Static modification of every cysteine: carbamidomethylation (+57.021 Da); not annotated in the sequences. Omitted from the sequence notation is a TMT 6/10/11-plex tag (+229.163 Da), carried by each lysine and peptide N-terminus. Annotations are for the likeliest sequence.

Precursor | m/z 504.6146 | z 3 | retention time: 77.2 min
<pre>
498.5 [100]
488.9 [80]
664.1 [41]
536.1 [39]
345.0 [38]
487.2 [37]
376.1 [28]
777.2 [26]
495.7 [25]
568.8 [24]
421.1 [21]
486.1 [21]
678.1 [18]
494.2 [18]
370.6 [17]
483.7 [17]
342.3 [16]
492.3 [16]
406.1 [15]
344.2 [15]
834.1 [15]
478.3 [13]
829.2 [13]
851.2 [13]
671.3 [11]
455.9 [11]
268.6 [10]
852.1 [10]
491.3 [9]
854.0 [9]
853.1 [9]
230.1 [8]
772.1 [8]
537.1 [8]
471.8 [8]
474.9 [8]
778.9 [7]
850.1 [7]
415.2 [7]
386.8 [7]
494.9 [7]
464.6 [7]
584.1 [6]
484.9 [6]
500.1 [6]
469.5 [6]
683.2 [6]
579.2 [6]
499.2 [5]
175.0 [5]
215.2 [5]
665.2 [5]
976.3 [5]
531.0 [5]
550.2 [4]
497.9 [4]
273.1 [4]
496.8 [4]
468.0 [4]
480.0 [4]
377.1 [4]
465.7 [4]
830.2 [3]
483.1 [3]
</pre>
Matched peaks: y2^2 268.6 | a1 273.1 | y3^2 342.3 | y4^2 370.6 | y1 376.1 | y1 M+1 377.1 | b6^2 386.8 | b7-H2O^2 406.1 | b7^2 415.2 | y5^2 421.1 | b3 487.2 | b8^2 488.9 | precursor-H2O^3 498.5 | y2 536.1 | y2 M+1 537.1 | b9^2 568.8 | b5 671.3 | y3 683.2 | b7 829.2 | b7 M+1 830.2 | b8 976.3
Best match: AEGLATGFCK
Conf.: 0.99
PTMs: only the fixed ones | Bonds covered: 6 of 9 | From protein: Elongator complex protein 6 (Elp6, Q8BK75) | Protein positions: 210-219 | Organism: Mus musculus | Observed mass: 1510.822 Da | Residues the ladder does not order: A1-G3, L4-A5

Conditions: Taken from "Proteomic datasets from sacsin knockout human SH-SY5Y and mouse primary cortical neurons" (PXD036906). The sample material stems from Mus musculus. Digestion was done with trypsin. These are CID spectra. Expect fragment mass errors of up to 0.5 m/z.